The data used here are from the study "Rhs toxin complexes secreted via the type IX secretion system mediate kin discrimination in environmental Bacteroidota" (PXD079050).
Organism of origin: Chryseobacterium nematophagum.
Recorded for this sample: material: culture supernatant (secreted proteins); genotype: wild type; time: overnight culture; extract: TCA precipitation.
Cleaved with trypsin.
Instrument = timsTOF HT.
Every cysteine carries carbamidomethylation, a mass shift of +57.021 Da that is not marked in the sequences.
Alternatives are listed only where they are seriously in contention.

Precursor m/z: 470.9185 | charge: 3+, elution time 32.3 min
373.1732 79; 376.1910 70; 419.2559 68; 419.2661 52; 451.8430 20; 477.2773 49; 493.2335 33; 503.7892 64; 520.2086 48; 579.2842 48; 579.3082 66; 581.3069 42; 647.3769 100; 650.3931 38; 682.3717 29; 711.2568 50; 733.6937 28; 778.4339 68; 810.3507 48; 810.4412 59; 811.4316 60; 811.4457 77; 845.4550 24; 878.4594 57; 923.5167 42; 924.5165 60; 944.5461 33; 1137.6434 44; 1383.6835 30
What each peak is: 373.1732 (internal DISG), 419.2661 (y4), 493.2335 (internal TIYD), 503.7892 (y9-18^2), 647.3769 (y6), 810.4412 (y7), 923.5167 (y8), 1137.6434 (y10)
Candidate: SGEITIYDISGKK
Estimated confidence: highly likely, 90%
Monoisotopic mass: 1409.7402 Da
Precursor mass error: -4.6 ppm
Intensity explained: 32%
Backbone bonds with an ion: 5 of 12
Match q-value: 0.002
Protein match: T9SS C-terminal target domain-containing protein (D1632_01235, A0A3M7LGC4)
Location: 892-904
Taxon: Chryseobacterium nematophagum
Order taken from the database: S1-E3, I4-T5, D8-I9, S10-K13